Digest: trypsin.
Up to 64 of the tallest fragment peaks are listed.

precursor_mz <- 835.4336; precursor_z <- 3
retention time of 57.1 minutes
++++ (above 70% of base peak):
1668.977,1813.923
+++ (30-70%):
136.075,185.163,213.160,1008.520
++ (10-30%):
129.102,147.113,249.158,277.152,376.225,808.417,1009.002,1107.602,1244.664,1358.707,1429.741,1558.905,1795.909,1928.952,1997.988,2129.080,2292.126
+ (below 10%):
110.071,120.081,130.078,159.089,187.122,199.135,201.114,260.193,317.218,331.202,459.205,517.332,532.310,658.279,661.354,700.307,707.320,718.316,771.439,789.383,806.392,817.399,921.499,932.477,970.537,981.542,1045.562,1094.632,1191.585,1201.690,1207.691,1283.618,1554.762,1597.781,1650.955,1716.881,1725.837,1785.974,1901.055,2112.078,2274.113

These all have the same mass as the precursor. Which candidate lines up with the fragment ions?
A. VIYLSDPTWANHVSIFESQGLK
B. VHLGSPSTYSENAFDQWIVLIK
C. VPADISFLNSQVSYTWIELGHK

The answer is A.

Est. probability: 99%
Peaks accounted for: 110.071 -> imm. H; 120.081 -> imm. F; 129.102 -> y1-H2O+; 136.075 -> imm. Y; 147.113 -> y1+; 159.089 -> imm. W; 185.163 -> a2+; 213.160 -> b2+; 260.193 -> y2+; 317.218 -> y3+; 376.225 -> b3+; 532.310 -> y5+; 661.354 -> y6+; 808.417 -> y7+; 921.499 -> y8+; 1107.602 -> y10+; 1244.664 -> y11+; 1358.707 -> y12+; 1429.741 -> y13+; 1716.881 -> y15+; 1795.909 -> y16-H2O+; 1813.923 -> y16+; 1928.952 -> y17+; 1997.988 -> y18-H2O+; 2129.080 -> y19+; 2274.113 -> y20-H2O+; 2292.126 -> y20+